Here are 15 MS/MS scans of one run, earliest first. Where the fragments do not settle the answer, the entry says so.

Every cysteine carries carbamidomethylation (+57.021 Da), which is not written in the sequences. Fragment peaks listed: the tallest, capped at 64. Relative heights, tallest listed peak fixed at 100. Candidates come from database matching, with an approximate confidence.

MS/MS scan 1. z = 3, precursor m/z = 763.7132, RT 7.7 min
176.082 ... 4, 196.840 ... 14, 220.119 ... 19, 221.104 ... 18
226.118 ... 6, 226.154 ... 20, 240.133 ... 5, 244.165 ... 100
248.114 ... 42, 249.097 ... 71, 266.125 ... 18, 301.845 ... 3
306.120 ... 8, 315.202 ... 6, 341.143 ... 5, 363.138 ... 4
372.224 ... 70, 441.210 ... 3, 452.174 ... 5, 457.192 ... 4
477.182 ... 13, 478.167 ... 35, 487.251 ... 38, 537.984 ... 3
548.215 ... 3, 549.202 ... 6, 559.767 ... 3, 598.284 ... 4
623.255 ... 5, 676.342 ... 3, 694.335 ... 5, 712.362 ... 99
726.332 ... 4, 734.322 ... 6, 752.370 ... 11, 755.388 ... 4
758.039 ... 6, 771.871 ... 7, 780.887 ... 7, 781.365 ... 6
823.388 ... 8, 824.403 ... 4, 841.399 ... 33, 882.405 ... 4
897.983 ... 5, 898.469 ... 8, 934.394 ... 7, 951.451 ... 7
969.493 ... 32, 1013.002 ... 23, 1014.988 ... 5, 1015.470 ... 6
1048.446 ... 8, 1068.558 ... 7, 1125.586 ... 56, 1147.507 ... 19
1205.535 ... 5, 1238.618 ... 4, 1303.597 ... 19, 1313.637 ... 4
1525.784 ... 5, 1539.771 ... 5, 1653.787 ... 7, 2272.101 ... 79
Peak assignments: y2+ (244.165), y3+ (315.202), y4+ (372.224), b2+ (266.125), b7+ (623.255), y2-H2O+ (226.154), y8-NH3+ (823.388), b2-H2O+ (248.114), b2-NH3+ (249.097), b3-NH3+ (306.120), b4-NH3+ (363.138), b5-H2O+ (477.182), b5-NH3+ (478.167), b6-H2O+ (548.215), b6-NH3+ (549.202), b8-NH3+ (734.322), b10-NH3+ (934.394), b11-NH3+ (1048.446), b12-NH3+ (1147.507), b14-NH3+ (1303.597), int. PQ (226.118)
Match: QHGGDAGKAENVGVKEPQNGAPK selected as M+1 (very low, 30%) or KPREPTAGQKMWECQFAPK (very low, 15%)
Observed mass: 2288.118 Da (M+1 peak)

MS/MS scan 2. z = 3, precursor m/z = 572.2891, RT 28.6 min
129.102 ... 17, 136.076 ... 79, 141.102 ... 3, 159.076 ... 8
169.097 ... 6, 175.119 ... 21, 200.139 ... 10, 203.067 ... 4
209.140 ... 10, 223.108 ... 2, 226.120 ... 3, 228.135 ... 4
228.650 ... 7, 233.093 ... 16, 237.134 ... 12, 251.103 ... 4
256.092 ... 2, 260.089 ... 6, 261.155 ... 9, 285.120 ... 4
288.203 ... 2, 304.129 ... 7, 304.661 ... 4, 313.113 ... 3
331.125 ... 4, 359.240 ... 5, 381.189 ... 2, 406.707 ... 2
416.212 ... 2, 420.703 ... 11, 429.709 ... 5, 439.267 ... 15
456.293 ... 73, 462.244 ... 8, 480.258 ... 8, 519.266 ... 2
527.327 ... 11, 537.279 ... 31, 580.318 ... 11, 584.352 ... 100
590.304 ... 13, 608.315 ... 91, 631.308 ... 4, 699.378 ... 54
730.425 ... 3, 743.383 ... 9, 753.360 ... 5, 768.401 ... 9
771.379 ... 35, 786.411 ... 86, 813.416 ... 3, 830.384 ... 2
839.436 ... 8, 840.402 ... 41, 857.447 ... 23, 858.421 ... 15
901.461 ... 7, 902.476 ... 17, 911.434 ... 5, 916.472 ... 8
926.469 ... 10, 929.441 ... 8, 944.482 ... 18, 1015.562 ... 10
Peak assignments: no assignments
Match: no peptide assigned
Observed mass: 1713.845 Da
A peptide near this m/z would explain some peaks: HVGSVGAYSASNGAPAIR (3+), giving y1+ (175.119), b2+ (237.134), y2+ (288.203), y3+ (359.240), b4+ (381.189), y4+ (456.293), b5+ (480.258), y5+ (527.327), b6+ (537.279), y6+ (584.352), b7+ (608.315), b8+ (771.379), b10+ (929.441)

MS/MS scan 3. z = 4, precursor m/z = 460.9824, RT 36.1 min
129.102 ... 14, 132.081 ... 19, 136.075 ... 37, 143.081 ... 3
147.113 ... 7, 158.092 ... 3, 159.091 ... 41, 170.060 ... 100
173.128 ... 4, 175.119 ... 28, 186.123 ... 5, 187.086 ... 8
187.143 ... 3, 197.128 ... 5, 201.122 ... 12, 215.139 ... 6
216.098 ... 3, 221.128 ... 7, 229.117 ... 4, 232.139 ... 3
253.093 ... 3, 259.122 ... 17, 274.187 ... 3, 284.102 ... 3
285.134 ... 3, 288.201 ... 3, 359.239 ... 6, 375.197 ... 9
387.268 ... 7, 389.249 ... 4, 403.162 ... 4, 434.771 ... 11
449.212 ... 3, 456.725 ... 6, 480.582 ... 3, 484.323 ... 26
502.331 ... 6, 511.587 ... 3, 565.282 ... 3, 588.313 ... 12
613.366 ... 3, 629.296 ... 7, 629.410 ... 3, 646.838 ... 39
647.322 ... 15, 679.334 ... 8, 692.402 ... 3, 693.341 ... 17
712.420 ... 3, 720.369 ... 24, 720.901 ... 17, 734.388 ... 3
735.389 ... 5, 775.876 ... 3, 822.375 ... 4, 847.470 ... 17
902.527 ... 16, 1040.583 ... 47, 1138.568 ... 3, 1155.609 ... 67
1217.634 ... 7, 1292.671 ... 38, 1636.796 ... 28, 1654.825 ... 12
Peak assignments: no assignments
Match: unassigned
Observed mass: 1839.900 Da

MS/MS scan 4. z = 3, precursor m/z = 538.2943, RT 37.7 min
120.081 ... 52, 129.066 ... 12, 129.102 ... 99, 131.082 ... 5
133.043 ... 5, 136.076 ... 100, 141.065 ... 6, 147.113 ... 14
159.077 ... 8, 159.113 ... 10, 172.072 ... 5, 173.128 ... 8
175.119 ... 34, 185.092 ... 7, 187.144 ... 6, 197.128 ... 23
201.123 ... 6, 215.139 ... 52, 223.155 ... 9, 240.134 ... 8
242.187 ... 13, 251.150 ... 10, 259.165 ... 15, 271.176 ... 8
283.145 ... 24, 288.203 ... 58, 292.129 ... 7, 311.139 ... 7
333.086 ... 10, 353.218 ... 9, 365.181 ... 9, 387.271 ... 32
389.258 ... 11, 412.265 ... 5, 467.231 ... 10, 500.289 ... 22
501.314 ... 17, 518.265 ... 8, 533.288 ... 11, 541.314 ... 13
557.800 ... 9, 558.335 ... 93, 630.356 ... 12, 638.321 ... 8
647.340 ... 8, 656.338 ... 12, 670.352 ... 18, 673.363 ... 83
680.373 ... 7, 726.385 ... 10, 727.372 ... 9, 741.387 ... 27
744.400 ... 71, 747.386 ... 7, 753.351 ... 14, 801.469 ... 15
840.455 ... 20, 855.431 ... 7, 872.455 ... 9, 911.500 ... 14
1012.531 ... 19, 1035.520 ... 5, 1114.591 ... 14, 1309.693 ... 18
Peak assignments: no assignments
Match: not identified
Observed mass: 1611.861 Da

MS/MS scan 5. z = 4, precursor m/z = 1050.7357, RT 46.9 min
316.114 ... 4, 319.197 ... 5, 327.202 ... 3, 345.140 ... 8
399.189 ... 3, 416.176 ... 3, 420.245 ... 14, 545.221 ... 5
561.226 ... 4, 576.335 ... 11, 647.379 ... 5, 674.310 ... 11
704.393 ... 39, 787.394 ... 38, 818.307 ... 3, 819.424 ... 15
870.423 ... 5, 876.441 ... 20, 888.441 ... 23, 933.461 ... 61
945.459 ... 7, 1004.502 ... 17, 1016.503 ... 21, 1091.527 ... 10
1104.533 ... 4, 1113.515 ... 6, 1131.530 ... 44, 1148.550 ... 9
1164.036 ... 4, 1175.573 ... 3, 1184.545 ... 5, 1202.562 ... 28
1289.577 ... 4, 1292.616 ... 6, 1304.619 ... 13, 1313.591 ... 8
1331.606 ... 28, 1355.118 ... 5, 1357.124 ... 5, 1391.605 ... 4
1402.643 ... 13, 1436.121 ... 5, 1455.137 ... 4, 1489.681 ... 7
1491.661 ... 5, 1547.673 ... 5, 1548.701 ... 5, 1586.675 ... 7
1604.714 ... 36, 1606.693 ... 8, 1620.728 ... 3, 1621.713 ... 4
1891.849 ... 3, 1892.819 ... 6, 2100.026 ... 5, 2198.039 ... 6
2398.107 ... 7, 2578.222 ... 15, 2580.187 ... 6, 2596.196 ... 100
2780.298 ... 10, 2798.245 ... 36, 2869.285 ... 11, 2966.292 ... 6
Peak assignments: no assignments
Match: none found
Observed mass: 4198.914 Da

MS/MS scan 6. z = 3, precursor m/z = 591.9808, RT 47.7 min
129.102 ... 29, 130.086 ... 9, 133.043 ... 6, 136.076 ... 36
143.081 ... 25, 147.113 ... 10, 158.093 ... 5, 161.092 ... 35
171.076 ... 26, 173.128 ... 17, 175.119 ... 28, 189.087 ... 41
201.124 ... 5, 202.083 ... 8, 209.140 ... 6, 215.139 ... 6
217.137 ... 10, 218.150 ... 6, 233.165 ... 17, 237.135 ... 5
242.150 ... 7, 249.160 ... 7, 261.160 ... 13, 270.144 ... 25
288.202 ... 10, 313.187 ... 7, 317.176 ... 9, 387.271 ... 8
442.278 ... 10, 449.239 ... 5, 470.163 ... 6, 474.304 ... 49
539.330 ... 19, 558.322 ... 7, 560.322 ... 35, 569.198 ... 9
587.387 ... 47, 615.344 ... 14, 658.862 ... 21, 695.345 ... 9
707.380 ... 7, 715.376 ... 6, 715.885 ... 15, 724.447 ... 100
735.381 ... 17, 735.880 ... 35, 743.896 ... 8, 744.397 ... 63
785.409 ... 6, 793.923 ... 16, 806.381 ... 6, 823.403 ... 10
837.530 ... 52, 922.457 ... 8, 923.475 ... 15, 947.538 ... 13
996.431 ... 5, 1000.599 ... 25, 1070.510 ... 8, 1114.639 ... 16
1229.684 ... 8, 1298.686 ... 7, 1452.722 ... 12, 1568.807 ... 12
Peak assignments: no assignments
Match: no confident match
Observed mass: 1772.921 Da

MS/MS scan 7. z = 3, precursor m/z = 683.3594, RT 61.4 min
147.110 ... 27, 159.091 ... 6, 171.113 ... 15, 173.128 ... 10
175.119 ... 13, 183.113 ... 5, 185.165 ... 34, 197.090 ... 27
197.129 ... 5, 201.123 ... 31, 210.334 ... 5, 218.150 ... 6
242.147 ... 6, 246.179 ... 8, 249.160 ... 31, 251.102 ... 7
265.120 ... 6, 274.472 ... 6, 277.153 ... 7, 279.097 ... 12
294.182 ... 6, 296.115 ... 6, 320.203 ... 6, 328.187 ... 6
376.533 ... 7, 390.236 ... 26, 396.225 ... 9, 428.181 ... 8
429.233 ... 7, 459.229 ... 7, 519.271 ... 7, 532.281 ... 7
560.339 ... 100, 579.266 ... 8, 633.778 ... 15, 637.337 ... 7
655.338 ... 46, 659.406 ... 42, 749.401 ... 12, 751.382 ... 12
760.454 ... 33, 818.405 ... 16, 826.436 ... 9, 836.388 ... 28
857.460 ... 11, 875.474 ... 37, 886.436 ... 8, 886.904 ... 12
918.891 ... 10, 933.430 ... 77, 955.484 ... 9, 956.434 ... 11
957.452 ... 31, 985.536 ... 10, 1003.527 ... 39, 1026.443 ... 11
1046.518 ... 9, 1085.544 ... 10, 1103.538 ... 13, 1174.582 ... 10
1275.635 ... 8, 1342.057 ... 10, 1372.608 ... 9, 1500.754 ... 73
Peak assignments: no assignments
Match: no peptide assigned
Observed mass: 2047.056 Da
A peptide near this m/z would explain some peaks: KYYTVYDLGADTVGIATAK (3+), giving y2+ (218.150), y4+ (390.236), y6+ (560.339), y7+ (659.406), y8+ (760.454), b6+ (818.405), b7+ (933.430), b8+ (1046.518), b9+ (1103.538), b10+ (1174.582)

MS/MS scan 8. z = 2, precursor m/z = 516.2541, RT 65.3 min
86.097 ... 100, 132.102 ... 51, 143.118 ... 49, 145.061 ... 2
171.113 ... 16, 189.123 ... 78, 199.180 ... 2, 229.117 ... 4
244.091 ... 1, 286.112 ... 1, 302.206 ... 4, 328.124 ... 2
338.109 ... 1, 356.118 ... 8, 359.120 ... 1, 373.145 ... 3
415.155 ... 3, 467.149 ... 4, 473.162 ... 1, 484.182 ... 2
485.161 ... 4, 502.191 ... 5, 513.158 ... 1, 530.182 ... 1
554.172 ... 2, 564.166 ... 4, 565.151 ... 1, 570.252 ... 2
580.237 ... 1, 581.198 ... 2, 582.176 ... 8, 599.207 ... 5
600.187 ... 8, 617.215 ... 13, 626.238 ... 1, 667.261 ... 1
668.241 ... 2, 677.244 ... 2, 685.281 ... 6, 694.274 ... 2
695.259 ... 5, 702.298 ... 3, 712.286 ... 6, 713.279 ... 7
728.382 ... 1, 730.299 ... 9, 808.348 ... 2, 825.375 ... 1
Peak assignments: no assignments
Match: none found
Observed mass: 1030.494 Da

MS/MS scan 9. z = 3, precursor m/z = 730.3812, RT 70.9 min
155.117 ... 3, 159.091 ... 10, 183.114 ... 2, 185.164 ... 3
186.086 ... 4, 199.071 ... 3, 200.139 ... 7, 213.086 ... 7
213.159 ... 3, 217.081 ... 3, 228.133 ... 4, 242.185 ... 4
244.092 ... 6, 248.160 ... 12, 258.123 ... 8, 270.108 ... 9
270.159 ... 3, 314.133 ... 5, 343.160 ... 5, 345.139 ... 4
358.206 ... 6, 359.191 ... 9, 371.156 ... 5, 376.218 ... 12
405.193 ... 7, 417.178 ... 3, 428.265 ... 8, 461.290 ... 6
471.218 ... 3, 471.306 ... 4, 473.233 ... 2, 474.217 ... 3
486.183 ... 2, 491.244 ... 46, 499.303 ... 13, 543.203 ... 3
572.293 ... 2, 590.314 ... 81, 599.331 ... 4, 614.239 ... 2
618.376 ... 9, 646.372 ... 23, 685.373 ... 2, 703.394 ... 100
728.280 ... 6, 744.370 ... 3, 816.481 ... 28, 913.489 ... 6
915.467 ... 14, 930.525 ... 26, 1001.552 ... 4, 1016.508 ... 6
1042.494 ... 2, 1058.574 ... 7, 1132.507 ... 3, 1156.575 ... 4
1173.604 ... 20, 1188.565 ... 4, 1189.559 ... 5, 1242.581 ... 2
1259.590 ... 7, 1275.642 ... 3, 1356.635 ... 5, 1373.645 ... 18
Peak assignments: no assignments
Match: no peptide assigned
Observed mass: 2188.122 Da

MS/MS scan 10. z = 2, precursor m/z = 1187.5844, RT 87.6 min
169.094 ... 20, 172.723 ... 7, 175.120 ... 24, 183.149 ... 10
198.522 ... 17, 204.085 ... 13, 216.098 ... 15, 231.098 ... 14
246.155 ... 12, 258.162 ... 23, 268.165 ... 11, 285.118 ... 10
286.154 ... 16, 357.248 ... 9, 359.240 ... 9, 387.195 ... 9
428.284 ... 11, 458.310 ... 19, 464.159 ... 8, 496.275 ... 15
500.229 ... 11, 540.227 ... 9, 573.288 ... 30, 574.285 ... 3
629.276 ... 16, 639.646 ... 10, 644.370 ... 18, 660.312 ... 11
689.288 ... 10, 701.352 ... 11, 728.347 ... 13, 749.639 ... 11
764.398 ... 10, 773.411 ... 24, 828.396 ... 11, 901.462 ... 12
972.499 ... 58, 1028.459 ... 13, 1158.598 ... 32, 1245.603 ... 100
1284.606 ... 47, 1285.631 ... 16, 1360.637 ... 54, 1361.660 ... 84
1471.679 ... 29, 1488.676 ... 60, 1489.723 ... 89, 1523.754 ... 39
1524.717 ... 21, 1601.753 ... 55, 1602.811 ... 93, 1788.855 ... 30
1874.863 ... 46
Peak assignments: no assignments
Match: no confident match
Observed mass: 2373.154 Da

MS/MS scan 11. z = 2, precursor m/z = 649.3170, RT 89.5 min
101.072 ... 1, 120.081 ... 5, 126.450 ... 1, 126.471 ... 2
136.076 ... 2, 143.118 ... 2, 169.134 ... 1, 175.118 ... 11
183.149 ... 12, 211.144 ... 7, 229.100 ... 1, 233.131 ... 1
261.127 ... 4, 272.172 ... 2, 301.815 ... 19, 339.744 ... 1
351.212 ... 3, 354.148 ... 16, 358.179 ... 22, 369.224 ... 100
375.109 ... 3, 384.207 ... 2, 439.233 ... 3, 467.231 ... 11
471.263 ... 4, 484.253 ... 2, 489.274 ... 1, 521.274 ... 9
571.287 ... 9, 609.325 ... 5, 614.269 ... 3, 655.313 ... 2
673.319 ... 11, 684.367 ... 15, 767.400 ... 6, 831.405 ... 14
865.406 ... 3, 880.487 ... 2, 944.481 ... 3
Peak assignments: no assignments
Match: no confident match
Observed mass: 1296.619 Da

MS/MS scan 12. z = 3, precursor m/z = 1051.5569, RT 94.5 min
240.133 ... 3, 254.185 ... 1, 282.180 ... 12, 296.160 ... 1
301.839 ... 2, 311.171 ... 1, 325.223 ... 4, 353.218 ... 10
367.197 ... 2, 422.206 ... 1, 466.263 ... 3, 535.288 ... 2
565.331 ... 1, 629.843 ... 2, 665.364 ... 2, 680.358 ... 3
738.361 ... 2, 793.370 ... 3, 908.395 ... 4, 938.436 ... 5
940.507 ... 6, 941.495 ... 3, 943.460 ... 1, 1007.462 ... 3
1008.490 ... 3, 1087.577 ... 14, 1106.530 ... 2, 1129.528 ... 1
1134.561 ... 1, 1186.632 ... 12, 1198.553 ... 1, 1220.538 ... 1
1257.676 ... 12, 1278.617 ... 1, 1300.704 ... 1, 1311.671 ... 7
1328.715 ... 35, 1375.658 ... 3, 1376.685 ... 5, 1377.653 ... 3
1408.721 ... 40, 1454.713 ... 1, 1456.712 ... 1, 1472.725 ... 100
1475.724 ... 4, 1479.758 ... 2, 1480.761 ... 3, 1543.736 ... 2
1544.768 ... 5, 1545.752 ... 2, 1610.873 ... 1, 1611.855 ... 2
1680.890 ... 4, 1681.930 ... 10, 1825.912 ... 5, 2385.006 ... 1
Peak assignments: no assignments
Match: none found
Observed mass: 3151.649 Da

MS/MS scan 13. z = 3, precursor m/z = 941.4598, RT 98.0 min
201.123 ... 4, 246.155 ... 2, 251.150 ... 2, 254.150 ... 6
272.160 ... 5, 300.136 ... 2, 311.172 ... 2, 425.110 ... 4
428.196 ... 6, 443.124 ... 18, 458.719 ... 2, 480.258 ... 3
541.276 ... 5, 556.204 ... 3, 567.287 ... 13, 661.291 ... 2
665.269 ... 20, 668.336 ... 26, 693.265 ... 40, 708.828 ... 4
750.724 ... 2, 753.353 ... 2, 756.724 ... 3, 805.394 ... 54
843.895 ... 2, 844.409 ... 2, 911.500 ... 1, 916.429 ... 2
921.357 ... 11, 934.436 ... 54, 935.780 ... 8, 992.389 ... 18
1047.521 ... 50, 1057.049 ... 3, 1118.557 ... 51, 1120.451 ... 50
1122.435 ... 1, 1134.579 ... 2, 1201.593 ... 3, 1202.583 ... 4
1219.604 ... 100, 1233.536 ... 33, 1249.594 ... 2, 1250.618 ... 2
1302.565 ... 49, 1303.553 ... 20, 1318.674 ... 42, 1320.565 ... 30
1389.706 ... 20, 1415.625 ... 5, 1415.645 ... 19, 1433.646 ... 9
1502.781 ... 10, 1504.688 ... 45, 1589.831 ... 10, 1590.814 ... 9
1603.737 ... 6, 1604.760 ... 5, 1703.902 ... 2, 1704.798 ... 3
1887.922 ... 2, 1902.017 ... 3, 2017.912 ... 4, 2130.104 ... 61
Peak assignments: no assignments
Match: no peptide assigned
Observed mass: 2821.358 Da

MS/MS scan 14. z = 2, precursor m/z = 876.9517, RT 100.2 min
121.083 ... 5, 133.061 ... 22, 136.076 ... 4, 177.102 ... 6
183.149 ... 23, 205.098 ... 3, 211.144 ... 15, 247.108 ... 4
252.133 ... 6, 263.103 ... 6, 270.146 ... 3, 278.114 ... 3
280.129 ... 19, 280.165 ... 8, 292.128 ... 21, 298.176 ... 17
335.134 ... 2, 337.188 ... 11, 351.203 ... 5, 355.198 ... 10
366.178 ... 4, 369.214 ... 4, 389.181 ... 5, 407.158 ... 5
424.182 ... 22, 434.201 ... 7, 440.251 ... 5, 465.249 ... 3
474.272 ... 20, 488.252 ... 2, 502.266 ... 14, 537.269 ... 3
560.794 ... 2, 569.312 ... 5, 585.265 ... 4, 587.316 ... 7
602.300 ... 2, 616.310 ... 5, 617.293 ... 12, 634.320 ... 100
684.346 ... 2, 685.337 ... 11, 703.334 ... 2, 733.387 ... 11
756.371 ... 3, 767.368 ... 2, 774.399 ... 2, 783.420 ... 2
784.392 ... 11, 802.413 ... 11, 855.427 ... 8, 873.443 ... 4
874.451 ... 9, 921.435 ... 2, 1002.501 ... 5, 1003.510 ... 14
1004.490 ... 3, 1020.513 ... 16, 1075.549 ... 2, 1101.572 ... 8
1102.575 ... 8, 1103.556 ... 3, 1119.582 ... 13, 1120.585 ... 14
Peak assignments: no assignments
Match: unknown
Observed mass: 1751.889 Da

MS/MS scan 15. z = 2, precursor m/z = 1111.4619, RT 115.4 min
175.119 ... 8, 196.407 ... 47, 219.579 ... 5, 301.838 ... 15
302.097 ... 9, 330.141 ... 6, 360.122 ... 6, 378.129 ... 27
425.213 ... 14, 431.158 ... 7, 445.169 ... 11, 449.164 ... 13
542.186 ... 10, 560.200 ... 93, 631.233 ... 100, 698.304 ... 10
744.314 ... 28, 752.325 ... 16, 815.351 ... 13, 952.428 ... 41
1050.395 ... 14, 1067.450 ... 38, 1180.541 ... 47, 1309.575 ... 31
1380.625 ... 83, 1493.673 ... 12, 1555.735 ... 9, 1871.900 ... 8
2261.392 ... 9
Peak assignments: no assignments
Match: none found
Observed mass: 2220.909 Da

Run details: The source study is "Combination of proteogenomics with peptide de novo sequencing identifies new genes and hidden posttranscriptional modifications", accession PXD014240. In terms of species, the sample is from Sordaria macrospora. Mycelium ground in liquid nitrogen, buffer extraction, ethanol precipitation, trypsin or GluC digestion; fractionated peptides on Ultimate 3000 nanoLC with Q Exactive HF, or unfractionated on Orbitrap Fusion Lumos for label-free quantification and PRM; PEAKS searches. The sample: strain: R19027 (wild type); genotype: wild type; genome: PRJNA391581; material: mycelium; time: 7 days; medium: BMM liquid medium; method: trypsin digestion, pH 8. Protease used: trypsin.